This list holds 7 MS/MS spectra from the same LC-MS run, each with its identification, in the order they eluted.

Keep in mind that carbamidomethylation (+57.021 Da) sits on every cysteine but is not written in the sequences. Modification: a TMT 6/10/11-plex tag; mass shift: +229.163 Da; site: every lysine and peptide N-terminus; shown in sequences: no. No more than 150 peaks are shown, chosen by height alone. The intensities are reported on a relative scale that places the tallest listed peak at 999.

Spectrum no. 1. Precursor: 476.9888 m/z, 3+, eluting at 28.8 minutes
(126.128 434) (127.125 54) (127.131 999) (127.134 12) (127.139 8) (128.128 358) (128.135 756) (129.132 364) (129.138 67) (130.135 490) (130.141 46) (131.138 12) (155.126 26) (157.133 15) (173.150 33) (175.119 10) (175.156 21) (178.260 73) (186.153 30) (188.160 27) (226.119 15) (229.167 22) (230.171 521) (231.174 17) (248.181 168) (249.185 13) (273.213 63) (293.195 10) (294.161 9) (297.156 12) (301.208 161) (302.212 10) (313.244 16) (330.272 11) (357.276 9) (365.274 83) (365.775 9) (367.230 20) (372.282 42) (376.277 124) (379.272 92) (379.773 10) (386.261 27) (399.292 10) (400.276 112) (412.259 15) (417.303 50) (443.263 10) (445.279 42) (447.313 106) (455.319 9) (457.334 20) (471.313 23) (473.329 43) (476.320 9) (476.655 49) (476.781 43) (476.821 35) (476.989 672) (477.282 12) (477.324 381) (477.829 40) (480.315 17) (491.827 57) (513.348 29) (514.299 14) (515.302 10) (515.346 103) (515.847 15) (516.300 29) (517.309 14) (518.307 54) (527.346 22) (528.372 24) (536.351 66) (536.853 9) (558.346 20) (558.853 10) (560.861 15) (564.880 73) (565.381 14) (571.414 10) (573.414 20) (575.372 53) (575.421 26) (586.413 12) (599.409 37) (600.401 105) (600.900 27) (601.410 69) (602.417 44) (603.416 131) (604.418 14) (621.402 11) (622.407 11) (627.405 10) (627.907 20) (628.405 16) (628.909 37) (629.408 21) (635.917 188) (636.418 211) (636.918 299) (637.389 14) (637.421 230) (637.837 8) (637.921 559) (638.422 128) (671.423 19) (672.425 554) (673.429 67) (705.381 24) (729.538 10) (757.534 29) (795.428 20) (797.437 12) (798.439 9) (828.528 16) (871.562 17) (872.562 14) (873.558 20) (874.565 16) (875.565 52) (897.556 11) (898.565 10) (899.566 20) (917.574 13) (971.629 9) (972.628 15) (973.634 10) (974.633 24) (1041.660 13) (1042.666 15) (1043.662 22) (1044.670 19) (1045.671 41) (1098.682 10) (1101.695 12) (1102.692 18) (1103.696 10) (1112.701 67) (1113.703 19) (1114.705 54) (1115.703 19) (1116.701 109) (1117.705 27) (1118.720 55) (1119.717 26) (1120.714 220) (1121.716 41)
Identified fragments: 376.277 (y1 +K), 447.313 (y2 +A), 575.372 (y3 +Q), 672.425 (y4 +P), 515.346 (y5^2+ +K), 564.880 (y6^2+ +V), 301.208 (b1 +A), 400.276 (b2 +V), 757.534 (b3 +K), 379.272 (b3^2+), 491.827 (b5^2+ +PQ), 527.346 (b6^2+ +A), 558.346 (y3-NH3), 273.213 (a1), 372.282 (a2), 729.538 (a3), 471.313 (prec-NH3^3+), 476.989 (prec^3+), 297.156 (internal PQA), 230.171 (whole tag), 126.128 (tag reporter), 127.125 (tag reporter), 127.131 (tag reporter), 127.134 (tag reporter), 127.139 (tag reporter), 128.128 (tag reporter), 128.135 (tag reporter), 129.132 (tag reporter), 129.138 (tag reporter), 130.135 (tag reporter), 130.141 (tag reporter), 131.138 (tag reporter), 231.174 (whole tag isotope), 302.212 (b1 isotope), 379.773 (b3^2+ isotope), 477.324 (prec^3+ isotope), 515.847 (y5^2+ isotope), 565.381 (y6^2+ isotope), 673.429 (y4 isotope)
Best match: AVKPQAK (confidence 0.99)
Mass error: +0.9 ppm
Cleavages seen: 6 of 6

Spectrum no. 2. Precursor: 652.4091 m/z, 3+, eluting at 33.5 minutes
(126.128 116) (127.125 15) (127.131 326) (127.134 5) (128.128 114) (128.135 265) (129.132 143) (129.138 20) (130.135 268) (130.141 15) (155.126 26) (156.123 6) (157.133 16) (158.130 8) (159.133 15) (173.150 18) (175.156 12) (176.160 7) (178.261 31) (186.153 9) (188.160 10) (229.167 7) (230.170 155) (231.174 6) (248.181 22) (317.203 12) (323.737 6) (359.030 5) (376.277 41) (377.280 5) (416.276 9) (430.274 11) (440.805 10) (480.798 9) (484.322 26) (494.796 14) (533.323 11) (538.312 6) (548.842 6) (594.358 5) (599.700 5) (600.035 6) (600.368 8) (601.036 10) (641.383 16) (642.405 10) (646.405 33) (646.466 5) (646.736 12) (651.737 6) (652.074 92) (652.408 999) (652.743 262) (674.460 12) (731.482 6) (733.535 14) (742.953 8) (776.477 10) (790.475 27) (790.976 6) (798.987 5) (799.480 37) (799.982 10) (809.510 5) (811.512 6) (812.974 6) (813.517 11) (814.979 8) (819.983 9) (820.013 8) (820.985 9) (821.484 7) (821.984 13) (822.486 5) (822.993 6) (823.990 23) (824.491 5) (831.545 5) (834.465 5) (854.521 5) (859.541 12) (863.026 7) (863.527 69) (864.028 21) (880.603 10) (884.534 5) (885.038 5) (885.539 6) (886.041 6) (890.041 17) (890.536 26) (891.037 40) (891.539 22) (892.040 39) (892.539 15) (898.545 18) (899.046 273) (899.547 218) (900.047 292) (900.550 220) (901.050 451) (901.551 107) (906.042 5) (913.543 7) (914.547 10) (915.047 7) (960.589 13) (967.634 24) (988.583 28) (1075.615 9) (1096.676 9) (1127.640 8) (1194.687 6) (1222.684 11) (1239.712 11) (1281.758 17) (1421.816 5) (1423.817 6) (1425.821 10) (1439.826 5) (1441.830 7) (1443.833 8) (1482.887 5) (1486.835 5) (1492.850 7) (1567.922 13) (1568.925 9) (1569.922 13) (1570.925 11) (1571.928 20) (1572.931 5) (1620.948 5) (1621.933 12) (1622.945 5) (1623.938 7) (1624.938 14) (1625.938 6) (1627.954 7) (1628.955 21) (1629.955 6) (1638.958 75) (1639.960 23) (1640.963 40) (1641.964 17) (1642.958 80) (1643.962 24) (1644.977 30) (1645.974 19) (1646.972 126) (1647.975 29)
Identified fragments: 376.277 (y1 +K), 733.535 (y2 +K), 880.603 (y3 +F), 440.805 (y3^2+), 967.634 (y4 +S), 484.322 (y4^2+), 1096.676 (y5 +E), 548.842 (y5^2+), 1281.758 (y7 +GQ), 641.383 (y7^2+), 820.013 (y8^2+ +K), 317.203 (b1 +S), 674.460 (b2 +K), 731.482 (b3 +G), 859.541 (b4 +Q), 430.274 (b4^2+), 988.583 (b5 +E), 494.796 (b5^2+), 1075.615 (b6 +S), 538.312 (b6^2+), 1222.684 (b7 +F), 790.475 (b8^2+ +K), 646.466 (a2), 831.545 (a4), 960.589 (a5), 1194.687 (a7), 646.405 (prec-H2O^3+), 652.408 (prec^3+), 230.170 (whole tag), 126.128 (tag reporter), 127.125 (tag reporter), 127.131 (tag reporter), 127.134 (tag reporter), 128.128 (tag reporter), 128.135 (tag reporter), 129.132 (tag reporter), 129.138 (tag reporter), 130.135 (tag reporter), 130.141 (tag reporter), 231.174 (whole tag isotope), 377.280 (y1 isotope), 646.736 (prec-H2O^3+ isotope), 652.743 (prec^3+ isotope), 790.976 (b8^2+ isotope)
Best match: SKGQESFKK (confidence 0.90)
Mass error: +1.6 ppm
Cleavages seen: 8 of 8

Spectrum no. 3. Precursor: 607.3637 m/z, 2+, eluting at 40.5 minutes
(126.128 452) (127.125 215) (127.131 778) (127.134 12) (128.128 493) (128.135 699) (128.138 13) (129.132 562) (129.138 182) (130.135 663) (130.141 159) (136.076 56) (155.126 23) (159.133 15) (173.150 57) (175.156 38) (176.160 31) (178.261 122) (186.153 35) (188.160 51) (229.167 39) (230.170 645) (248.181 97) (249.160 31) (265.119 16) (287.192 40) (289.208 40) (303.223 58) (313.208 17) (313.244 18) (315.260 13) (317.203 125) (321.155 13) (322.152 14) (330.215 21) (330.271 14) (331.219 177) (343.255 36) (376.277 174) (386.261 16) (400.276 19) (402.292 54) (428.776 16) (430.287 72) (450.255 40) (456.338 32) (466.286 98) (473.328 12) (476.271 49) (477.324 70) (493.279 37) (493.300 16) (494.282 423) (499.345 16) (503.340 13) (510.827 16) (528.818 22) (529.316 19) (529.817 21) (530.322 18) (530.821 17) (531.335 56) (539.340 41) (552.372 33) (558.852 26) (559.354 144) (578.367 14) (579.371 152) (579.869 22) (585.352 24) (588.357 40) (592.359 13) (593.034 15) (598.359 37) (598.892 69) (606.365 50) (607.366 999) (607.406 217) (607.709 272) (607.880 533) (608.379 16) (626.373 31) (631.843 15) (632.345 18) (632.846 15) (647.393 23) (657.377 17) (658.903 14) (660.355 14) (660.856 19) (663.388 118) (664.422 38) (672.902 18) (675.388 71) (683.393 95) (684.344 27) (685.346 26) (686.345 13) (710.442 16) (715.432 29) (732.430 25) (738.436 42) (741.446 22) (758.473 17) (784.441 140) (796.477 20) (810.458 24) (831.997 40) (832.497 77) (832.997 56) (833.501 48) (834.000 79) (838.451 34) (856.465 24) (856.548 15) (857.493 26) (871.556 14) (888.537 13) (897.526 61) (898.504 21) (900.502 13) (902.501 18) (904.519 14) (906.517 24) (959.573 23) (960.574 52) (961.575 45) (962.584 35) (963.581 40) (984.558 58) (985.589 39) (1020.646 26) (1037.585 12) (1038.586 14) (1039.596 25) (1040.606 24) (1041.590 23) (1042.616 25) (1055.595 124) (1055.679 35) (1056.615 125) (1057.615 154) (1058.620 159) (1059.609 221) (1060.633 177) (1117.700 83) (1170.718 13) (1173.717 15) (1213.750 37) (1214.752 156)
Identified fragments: 376.277 (y1 +K), 539.340 (y2 +Y), 626.373 (y3 +S), 683.393 (y4 +G), 784.441 (y5 +T), 897.526 (y6 +I), 317.203 (b1 +S), 430.287 (b2 +I), 531.335 (b3 +T), 588.357 (b4 +G), 675.388 (b5 +S), 838.451 (b6 +Y), 657.377 (b5-H2O), 289.208 (a1), 402.292 (a2), 503.340 (a3), 647.393 (a5), 810.458 (a6), 598.359 (prec-H2O^2+), 136.076 (immonium Y), 230.170 (whole tag), 126.128 (tag reporter), 127.125 (tag reporter), 127.131 (tag reporter), 127.134 (tag reporter), 128.128 (tag reporter), 128.135 (tag reporter), 128.138 (tag reporter), 129.132 (tag reporter), 129.138 (tag reporter), 130.135 (tag reporter), 130.141 (tag reporter)
Best match: SITGSYK (confidence 0.99)
Mass error: +0.7 ppm
Cleavages seen: 6 of 6
Protein: Lysine--tRNA ligase (KARS1, P37879)
Species: Cricetulus griseus
Looks chimeric with: TYIPPKGETK [z=3] - 477.324 (y2), 494.282 (b2), 606.365 (y3), 607.366 (b3), 663.388 (y4), 1020.646 (y5), 1117.700 (y6), 1214.752 (y7)

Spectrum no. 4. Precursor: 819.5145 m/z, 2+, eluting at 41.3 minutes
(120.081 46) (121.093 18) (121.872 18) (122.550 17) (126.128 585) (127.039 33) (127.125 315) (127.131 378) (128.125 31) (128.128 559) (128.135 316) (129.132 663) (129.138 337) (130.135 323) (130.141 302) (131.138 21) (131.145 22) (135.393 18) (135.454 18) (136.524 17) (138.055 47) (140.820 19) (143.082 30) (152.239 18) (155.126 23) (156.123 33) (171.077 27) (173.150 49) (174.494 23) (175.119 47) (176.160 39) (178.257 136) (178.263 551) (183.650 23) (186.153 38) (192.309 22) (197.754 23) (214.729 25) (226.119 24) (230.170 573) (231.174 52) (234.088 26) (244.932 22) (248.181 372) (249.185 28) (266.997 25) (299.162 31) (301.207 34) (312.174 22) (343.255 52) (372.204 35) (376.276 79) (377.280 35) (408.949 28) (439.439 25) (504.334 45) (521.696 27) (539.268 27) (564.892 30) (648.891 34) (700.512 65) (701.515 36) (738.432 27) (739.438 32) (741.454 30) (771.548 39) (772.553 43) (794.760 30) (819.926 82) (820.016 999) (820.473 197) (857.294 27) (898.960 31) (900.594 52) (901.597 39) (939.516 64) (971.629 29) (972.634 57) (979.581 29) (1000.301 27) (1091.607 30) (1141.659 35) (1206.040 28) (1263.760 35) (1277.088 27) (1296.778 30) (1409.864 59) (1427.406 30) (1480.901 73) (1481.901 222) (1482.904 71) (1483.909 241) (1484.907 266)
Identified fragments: 376.276 (y1 +K), 504.334 (y2 +Q), 738.432 (y4 +AY), 343.255 (b1 +L), 700.512 (b2 +K), 771.548 (b3 +A), 900.594 (b4 +E), 971.629 (b5 +A), 230.170 (whole tag), 126.128 (tag reporter), 127.125 (tag reporter), 127.131 (tag reporter), 128.125 (tag reporter), 128.128 (tag reporter), 128.135 (tag reporter), 129.132 (tag reporter), 129.138 (tag reporter), 130.135 (tag reporter), 130.141 (tag reporter), 131.138 (tag reporter), 131.145 (tag reporter), 231.174 (whole tag isotope), 377.280 (y1 isotope), 701.515 (b2 isotope), 901.597 (b4 isotope)
Best match: LKAEAYQK (confidence 0.90)
Mass error: +1.4 ppm
Cleavages seen: 7 of 7

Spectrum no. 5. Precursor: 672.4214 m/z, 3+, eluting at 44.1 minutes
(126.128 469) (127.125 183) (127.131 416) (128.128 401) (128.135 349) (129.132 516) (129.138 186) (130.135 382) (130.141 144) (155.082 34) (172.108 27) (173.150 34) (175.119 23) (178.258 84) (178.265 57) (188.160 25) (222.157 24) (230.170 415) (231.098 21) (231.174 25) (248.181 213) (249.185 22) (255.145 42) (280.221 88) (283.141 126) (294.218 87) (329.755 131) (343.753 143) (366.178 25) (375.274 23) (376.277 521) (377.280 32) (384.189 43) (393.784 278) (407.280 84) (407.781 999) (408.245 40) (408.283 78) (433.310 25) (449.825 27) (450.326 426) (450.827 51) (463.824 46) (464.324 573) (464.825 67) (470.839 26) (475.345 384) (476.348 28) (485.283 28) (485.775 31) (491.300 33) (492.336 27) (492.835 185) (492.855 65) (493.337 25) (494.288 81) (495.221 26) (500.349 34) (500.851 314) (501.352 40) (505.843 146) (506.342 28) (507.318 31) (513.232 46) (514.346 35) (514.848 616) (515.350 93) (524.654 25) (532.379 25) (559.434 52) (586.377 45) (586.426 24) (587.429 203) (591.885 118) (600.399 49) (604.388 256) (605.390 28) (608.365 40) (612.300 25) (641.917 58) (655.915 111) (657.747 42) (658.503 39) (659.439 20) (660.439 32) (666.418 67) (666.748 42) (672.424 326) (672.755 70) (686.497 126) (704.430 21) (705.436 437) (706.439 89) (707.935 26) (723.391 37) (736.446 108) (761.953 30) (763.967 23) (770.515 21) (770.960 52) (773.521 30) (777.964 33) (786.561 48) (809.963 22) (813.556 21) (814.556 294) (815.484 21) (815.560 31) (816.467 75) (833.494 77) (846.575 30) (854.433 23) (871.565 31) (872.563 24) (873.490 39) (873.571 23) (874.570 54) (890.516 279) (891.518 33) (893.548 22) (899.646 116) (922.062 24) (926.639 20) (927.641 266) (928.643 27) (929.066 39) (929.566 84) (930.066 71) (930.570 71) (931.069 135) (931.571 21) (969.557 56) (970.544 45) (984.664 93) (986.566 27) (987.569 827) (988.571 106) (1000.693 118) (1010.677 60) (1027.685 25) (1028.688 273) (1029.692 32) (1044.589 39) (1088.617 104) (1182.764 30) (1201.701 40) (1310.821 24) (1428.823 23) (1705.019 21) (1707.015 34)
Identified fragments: 376.277 (y1 +K), 475.345 (y2 +V), 604.388 (y3 +E), 705.436 (y4 +T), 833.494 (y5 +Q), 890.516 (y6 +G), 987.569 (y7 +P), 494.288 (y7^2+), 1088.617 (y8 +T), 1201.701 (y9 +L), 1428.823 (y11 +VQ), 587.429 (b1 +K), 294.218 (b1^2+), 686.497 (b2 +V), 343.753 (b2^2+), 814.556 (b3 +Q), 407.781 (b3^2+), 927.641 (b4 +L), 464.324 (b4^2+), 1028.688 (b5 +T), 514.848 (b5^2+), 1182.764 (b7 +PG), 591.885 (b7^2+), 1310.821 (b8 +Q), 655.915 (b8^2+), 770.960 (b10^2+ +TE), 586.377 (y3-H2O), 815.484 (y5-H2O), 816.467 (y5-NH3), 408.245 (y5-H2O^2+), 873.490 (y6-NH3), 969.557 (y7-H2O), 970.544 (y7-NH3), 485.283 (y7-H2O^2+), 485.775 (y7-NH3^2+), 1010.677 (b5-H2O), 505.843 (b5-H2O^2+), 761.953 (b10-H2O^2+), 559.434 (a1), 658.503 (a2), 786.561 (a3), 899.646 (a4), 1000.693 (a5), 666.418 (prec-H2O^3+), 672.424 (prec^3+), 155.082 (internal PG), 231.098 (internal TE), 283.141 (internal PGQ), 384.189 (internal TPGQ), 513.232 (internal PGQTE), 612.300 (internal PGQTEV), 230.170 (whole tag), 126.128 (tag reporter), 127.125 (tag reporter), 127.131 (tag reporter), 128.128 (tag reporter), 128.135 (tag reporter), 129.132 (tag reporter), 129.138 (tag reporter), 130.135 (tag reporter), 130.141 (tag reporter), 231.174 (whole tag isotope), 377.280 (y1 isotope), 408.283 (b3^2+ isotope), 464.825 (b4^2+ isotope), 476.348 (y2 isotope), 506.342 (b5-H2O^2+ isotope), 515.350 (b5^2+ isotope), 605.390 (y3 isotope), 666.748 (prec-H2O^3+ isotope), 672.755 (prec^3+ isotope), 706.439 (y4 isotope), 815.560 (b3 isotope), 891.518 (y6 isotope), 928.643 (b4 isotope), 988.571 (y7 isotope), 1029.692 (b5 isotope)
Best match: KVQLTPGQTEVK (confidence 0.99)
Mass error: +1.4 ppm
Cleavages seen: 11 of 11

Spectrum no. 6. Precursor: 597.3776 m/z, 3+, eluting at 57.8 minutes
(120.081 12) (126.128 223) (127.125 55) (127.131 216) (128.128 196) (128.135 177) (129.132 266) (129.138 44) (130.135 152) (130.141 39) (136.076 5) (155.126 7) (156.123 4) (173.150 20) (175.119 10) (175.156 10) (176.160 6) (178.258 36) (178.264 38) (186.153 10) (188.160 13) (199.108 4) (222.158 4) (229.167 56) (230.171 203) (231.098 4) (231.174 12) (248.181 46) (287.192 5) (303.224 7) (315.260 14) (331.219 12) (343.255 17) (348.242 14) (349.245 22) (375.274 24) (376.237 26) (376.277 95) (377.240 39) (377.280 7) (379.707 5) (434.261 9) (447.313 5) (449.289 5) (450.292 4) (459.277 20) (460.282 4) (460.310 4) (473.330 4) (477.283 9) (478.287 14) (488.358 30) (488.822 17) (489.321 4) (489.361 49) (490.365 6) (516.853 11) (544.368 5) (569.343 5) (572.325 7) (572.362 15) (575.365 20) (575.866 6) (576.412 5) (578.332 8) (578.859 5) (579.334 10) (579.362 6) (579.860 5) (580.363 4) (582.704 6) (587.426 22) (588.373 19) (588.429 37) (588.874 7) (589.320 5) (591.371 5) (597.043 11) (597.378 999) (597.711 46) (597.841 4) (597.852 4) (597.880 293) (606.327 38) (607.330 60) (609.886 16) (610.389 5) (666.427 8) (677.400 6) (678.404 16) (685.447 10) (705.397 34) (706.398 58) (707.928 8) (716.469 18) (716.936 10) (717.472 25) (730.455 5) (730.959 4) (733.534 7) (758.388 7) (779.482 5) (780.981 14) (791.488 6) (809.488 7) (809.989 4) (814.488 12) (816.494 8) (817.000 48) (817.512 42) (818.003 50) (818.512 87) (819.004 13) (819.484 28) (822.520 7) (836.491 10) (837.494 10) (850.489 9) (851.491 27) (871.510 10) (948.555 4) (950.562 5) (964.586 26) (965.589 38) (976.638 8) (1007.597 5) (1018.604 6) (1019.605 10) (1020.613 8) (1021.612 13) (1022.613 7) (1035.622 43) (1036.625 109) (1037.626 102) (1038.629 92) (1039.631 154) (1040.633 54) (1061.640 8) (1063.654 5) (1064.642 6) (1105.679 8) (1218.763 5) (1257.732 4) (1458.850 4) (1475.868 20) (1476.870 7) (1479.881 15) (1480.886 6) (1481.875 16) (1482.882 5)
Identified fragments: 376.277 (y1 +K), 733.534 (y2 +K), 460.310 (y3^2+ +W), 976.638 (y4 +G), 488.822 (y4^2+), 1105.679 (y5 +E), 1218.763 (y6 +L), 609.886 (y6^2+), 666.427 (y7^2+ +I), 730.455 (y8^2+ +Q), 331.219 (b1 +T), 459.277 (b2 +Q), 572.362 (b3 +I), 685.447 (b4 +L), 814.488 (b5 +E), 871.510 (b6 +G), 707.928 (b8^2+ +WK), 303.224 (a1), 544.368 (a3), 591.371 (prec-H2O^3+), 597.378 (prec^3+), 230.171 (whole tag), 126.128 (tag reporter), 127.125 (tag reporter), 127.131 (tag reporter), 128.128 (tag reporter), 128.135 (tag reporter), 129.132 (tag reporter), 129.138 (tag reporter), 130.135 (tag reporter), 130.141 (tag reporter), 231.174 (whole tag isotope), 377.280 (y1 isotope), 460.282 (b2 isotope), 489.321 (y4^2+ isotope), 597.711 (prec^3+ isotope), 610.389 (y6^2+ isotope), 730.959 (y8^2+ isotope)
Best match: TQILEGWKK (confidence 0.90)
Mass error: +2.2 ppm
Cleavages seen: 8 of 8
Protein: NAD(P)H dehydrogenase [quinone] 1 (Nqo1, G3I015)
Species: Cricetulus griseus

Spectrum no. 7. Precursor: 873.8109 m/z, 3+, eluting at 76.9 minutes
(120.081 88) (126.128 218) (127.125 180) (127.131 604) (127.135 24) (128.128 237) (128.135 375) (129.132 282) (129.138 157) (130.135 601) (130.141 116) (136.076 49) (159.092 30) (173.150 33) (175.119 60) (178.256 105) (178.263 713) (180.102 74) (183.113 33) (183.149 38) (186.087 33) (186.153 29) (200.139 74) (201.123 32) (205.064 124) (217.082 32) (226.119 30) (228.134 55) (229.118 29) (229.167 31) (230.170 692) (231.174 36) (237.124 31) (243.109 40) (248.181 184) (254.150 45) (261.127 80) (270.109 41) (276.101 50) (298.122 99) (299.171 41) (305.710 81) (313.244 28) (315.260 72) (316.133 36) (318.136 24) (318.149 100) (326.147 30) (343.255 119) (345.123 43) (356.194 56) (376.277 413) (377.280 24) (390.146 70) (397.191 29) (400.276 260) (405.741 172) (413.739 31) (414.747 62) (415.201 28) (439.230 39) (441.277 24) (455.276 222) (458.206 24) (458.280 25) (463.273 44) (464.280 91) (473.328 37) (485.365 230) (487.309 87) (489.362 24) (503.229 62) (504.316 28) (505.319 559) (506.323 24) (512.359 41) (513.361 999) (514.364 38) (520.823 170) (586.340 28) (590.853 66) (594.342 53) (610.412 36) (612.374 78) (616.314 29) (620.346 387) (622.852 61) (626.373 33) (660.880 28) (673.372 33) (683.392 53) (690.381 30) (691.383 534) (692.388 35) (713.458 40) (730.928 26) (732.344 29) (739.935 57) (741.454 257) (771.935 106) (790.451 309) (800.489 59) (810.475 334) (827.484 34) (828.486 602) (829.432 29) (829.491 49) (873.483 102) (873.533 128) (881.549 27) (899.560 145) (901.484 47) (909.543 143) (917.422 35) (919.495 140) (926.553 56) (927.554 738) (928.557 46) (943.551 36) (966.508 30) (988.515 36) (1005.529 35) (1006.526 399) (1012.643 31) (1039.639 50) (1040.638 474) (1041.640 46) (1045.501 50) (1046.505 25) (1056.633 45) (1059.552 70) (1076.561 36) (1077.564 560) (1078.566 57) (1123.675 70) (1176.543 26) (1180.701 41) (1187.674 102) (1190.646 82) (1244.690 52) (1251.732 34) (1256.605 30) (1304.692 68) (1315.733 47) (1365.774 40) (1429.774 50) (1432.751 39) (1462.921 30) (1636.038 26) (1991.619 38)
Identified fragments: 376.277 (y1 +K), 505.319 (y2 +E), 620.346 (y3 +D), 691.383 (y4 +A), 790.451 (y5 +V), 919.495 (y6 +E), 1006.526 (y7 +S), 1077.564 (y8 +A), 1190.646 (y9 +I), 1304.692 (y10 +N), 1432.751 (y12 +GA), 343.255 (b1 +L), 400.276 (b2 +G), 513.361 (b3 +I), 610.412 (b4 +P), 741.454 (b5 +M), 828.486 (b6 +S), 927.554 (b7 +V), 1040.638 (b8 +L), 1187.674 (b9 +M(+15.99)), 1244.690 (b10 +G), 1315.733 (b11 +A), 1429.774 (b12 +N), 487.309 (y2-H2O), 673.372 (y4-H2O), 901.484 (y6-H2O), 988.515 (y7-H2O), 1059.552 (y8-H2O), 810.475 (b6-H2O), 909.543 (b7-H2O), 1123.675 (b9-CH4SO), 1180.701 (b10-CH4SO), 1251.732 (b11-CH4SO), 1365.774 (b12-CH4SO), 315.260 (a1), 485.365 (a3), 713.458 (a5), 800.489 (a6), 899.560 (a7), 1012.643 (a8), 186.087 (internal AN), 200.139 (internal NI-CO), 201.123 (internal EV-CO), 205.064 (internal M(+15.99)G), 217.082 (internal SE), 228.134 (internal NI), 229.118 (internal EV), 243.109 (internal GAN), 261.127 (internal LM(+15.99)), 276.101 (internal M(+15.99)GA), 298.122 (internal PMS-H2O), 299.171 (internal ANI), 316.133 (internal PMS), 318.149 (internal MSV), 356.194 (internal GANI), 390.146 (internal M(+15.99)GAN), 415.201 (internal PMSV), 230.170 (whole tag), 126.128 (tag reporter), 127.125 (tag reporter), 127.131 (tag reporter), 127.135 (tag reporter), 128.128 (tag reporter), 128.135 (tag reporter), 129.132 (tag reporter), 129.138 (tag reporter), 130.135 (tag reporter), 130.141 (tag reporter), 231.174 (whole tag isotope), 377.280 (y1 isotope), 506.323 (y2 isotope), 514.364 (b3 isotope), 692.388 (y4 isotope), 829.491 (b6 isotope), 928.557 (b7 isotope), 1041.640 (b8 isotope), 1078.566 (y8 isotope)
Best match: LGIPMSVLM(+15.99)GANIASEVADEK (confidence 0.99)
Mass error: +1.7 ppm
Cleavages seen: 20 of 20

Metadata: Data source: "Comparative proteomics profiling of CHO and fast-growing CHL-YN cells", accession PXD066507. The sample material stems from Cricetulus griseus. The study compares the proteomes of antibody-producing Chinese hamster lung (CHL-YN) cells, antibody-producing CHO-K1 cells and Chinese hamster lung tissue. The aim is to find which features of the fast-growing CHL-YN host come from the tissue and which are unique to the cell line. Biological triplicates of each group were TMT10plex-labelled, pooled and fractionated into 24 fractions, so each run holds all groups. Protease for the digest: trypsin. Instrument: Orbitrap Fusion Lumos; fragmentation: HCD.